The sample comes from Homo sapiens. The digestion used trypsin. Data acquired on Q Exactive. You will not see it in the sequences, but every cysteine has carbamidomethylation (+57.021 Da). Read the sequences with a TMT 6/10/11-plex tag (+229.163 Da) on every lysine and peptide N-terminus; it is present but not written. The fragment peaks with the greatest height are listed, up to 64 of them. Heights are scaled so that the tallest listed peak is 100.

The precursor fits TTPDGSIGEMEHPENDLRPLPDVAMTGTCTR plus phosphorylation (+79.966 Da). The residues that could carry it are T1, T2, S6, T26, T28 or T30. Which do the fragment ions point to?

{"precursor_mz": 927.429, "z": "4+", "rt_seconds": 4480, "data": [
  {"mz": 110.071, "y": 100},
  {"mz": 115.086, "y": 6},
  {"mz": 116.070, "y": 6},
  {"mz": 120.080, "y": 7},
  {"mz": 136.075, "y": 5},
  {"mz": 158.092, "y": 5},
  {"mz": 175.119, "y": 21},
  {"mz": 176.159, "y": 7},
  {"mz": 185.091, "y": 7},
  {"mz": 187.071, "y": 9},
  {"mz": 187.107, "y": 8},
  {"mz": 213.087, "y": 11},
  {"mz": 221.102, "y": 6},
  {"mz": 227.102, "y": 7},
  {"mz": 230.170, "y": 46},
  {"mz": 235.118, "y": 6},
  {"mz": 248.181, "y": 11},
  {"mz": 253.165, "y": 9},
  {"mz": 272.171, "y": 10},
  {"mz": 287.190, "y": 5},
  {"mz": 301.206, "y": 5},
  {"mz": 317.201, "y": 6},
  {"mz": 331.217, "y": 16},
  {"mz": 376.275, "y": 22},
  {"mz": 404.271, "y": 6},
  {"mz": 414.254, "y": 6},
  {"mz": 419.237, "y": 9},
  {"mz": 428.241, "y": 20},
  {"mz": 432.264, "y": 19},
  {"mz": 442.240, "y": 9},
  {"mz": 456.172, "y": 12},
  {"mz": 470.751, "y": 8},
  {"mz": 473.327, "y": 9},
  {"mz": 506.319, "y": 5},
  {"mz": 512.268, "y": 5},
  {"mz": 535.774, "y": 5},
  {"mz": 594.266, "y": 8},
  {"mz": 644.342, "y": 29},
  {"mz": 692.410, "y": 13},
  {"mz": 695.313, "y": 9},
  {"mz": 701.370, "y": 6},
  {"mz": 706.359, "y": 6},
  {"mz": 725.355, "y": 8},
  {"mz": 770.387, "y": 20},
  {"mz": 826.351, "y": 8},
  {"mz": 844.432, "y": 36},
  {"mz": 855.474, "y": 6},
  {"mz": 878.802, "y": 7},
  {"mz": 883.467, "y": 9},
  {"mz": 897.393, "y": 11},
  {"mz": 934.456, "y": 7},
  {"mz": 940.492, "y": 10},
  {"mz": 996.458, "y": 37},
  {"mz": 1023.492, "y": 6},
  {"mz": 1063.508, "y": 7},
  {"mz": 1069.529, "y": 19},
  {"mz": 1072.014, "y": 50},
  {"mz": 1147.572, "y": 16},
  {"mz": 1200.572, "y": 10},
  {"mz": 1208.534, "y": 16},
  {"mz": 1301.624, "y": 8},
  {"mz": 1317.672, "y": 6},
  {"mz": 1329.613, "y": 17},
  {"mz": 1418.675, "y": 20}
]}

Putting the modification on S6 matches b2 at 432.264, b4 at 644.342 and b5 at 701.370; putting it on T2 does not. A modification at S6 accounts for b1 at 331.217, b2 at 432.264 and b4 at 644.342, whereas one at T1 does not. Looking at y15(2+) at 844.432, y9 at 996.458 and y19(2+) at 1072.014, the match is with S6, not with T26. S6 bears the modification, and the peptide is TTPDGS(ph)IGEMEHPENDLRPLPDVAMTGTCTR.

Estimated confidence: highly likely, 90%
Ions assigned: y1 175.119, y5 594.266, y6 695.313, y7 826.351, y8 897.393, y9 996.458, y11 1208.534, y13 1418.675, y15(2+) 844.432, y18(2+) 1023.492, y19(2+) 1072.014, b1 331.217, b2 432.264, b4 644.342, b5 701.370, y1-NH3 158.092, y19-NH3(2+) 1063.508, b2-H2O 414.254, b6-H3PO4 770.387, b7-H3PO4 883.467, b8-H3PO4 940.492, b9-H3PO4 1069.529, b10-H3PO4 1200.572, b11-H3PO4 1329.613, a2 404.271, internal PD-CO 185.091, internal GE 187.071, internal PD 213.087, internal PE 227.102, internal HP 235.118, internal PEND 456.172, internal PENDLR 725.355, Imm-H 110.071, tag ion 230.170